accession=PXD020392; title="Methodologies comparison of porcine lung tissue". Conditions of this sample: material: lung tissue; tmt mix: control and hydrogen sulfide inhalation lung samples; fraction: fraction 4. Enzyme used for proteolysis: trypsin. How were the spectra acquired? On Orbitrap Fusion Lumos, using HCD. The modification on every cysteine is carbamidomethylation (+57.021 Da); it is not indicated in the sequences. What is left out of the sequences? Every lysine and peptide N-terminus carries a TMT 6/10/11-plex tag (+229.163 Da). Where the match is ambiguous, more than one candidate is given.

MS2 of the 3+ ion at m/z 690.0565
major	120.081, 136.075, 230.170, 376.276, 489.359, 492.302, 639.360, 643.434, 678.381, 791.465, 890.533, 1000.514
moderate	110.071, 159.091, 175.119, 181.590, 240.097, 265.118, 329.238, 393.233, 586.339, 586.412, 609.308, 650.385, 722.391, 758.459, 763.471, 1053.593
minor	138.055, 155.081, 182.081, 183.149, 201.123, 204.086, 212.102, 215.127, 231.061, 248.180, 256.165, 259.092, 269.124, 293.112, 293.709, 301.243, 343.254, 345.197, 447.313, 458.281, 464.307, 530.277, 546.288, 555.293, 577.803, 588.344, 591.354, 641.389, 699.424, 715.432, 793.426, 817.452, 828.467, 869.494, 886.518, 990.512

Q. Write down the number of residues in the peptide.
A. 13 residues.

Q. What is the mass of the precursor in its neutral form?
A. 2067.148 Da, calculated as (m/z − 1.00728) × 3.

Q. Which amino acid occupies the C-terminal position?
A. K = lysine.

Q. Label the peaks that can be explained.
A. 136.075 immonium Y | 155.081 int. GP | 159.091 immonium W | 230.170 cleaved tag | 265.118 int. YE-CO | 293.112 int. YE | 293.709 y3++ | 376.276 y1 | 393.233 b1 | 464.307 a2 | 489.359 y2 | 492.302 b2 | 586.412 y3 | 643.434 y4 | 650.385 a3 | 678.381 b3 | 758.459 y5 | 763.471 a4 | 791.465 b4 | 869.494 y6-NH3 | 886.518 y6 | 890.533 b5 | 1053.593 b6

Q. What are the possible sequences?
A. YVWLVYEQDGPLK
Confidence: 99%